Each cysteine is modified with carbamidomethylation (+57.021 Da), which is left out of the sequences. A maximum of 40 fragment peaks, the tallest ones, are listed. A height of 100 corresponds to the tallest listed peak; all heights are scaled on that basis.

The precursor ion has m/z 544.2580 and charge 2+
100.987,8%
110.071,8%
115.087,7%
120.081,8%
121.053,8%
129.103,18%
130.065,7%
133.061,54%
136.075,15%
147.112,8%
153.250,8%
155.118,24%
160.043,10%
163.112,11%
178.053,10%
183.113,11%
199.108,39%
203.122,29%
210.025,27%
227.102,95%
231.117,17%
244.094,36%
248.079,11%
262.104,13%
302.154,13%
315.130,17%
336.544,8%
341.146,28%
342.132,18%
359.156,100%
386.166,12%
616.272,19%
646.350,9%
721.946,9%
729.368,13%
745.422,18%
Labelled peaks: 133.061 (y1) | 262.104 (y2) | 359.156 (y3) | 231.117 (b2) | 302.154 (b3) | 616.272 (b6) | 729.368 (b7) | 244.094 (y2-H2O) | 341.146 (y3-H2O) | 342.132 (y3-NH3) | 203.122 (a2) | 199.108 (int PE-CO) | 227.102 (int PE) | 315.130 (int AEN) | 386.166 (int AAEN)
Call: VMAAENIPEN
Confidence in the match: 0.99
Modified residues: none
Share of listed intensity explained: 67%
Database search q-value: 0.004
Source protein: Signal transducer and activator of transcription 1-alpha/beta (STAT1, P42224)
Protein's organism: Homo sapiens
Order not shown by the fragments: V1-M2, A4-N6

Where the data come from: The protease used was trypsin. Acquisition details: instrument Q Exactive, fragmentation HCD.